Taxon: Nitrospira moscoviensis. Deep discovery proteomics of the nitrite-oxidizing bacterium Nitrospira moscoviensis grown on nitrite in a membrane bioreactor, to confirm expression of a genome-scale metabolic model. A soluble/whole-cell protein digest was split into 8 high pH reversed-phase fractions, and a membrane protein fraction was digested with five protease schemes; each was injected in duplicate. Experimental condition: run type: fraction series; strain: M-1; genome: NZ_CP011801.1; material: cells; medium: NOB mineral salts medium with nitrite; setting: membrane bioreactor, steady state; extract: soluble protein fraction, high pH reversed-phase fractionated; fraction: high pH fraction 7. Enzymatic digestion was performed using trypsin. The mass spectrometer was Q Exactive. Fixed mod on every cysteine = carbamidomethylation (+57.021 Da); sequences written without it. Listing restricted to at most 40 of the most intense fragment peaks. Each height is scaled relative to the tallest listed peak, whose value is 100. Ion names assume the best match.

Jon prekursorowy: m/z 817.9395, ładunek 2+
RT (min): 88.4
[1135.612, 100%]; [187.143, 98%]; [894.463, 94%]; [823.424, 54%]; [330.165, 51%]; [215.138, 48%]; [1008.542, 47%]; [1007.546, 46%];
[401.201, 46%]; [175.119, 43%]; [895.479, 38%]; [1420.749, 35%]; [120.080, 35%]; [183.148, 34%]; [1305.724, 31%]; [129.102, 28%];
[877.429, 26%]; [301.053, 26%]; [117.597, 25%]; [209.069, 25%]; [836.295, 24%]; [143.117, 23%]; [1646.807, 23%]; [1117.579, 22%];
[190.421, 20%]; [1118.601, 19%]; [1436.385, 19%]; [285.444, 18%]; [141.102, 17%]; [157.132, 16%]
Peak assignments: y1 +R (175.119), y7 (823.424), y8 +A (894.463), y9 +L (1007.546), y10 +Q (1135.612), y12 +AV (1305.724), y13 +D (1420.749), b2 +TI (215.138), b3 +D (330.165), b4 +A (401.201), b11 (1117.579), y8-NH3 (877.429), b9-H2O (895.479), a2 (187.143), imm(F) (120.080), y9 iso1 (1008.542)
Putative peptide: TIDAVQLATFGLTER
How sure: near certain, 99%
Mass error: -1.9 ppm
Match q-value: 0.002
From protein: Putative peptidase (tldD, A0A0K2GAC9)
Organism: Nitrospira moscoviensis
Measured neutral mass: 1633.864 Da
Stretches of unproven order: T1-I2, T9-G11, L12-E14